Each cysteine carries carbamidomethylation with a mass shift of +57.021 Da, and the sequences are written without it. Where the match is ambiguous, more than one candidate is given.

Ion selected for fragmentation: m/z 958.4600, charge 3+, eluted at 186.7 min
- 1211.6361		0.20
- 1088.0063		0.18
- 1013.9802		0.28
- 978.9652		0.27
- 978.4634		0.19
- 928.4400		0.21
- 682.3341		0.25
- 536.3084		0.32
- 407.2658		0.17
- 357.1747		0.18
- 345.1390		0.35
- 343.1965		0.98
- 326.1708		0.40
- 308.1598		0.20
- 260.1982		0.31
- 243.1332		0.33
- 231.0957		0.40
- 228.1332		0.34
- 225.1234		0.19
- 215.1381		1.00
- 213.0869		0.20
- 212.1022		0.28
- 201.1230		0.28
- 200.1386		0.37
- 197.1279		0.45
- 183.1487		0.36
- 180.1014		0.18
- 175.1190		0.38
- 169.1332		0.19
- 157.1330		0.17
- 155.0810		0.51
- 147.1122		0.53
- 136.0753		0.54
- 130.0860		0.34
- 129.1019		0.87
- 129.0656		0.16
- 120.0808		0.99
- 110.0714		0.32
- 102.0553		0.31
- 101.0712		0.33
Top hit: EITENLM[Oxidation]ATGDLDQDGRISFDEFIK (0.90)
Modified residues: oxidation on M7
Molecular formula: C123H193N31O46S
Theoretical neutral mass: 2872.3437 Da
Precursor mass error: +5.0 ppm
Explained intensity: 65%
Bonds covered: 9 of 24
From protein: Plastin-2 (LCP1, P13796)
Position in protein: 52-76
Observed mass: 2872.358 Da
Order taken from the database: E1-I2, T3-M7, T9-D15, G16-F20
Fragment matches: {"101.07": "immonium Q", "102.06": "a1", "120.08": "immonium F", "129.10": "y1-H2O", "130.09": "y1-NH3", "147.11": "y1", "200.14": "internal-NL-CO", "201.12": "internal-IS", "213.09": "internal-TE-H2O", "215.14": "a2", "225.12": "b2-H2O", "228.13": "internal-NL", "231.10": "internal-TE", "243.13": "b2", "260.20": "y2", "326.17": "y5++", "345.14": "internal-TEN", "357.17": "internal-ENL", "407.27": "y3", "536.31": "y4", "682.33": "b6-H2O", "978.46": "y17++", "978.97": "y17++ iso1", "1013.98": "y18++", "1211.64": "y10"}

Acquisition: The biological source of the sample is Homo sapiens. Conditions of this sample: material: peripheral blood mononuclear cells; treatment: inflammatory stimulation; extract: nuclear proteins; method: Q Exactive LC-MS/MS. Cleavage enzyme: trypsin. The spectra were recorded with HCD fragmentation.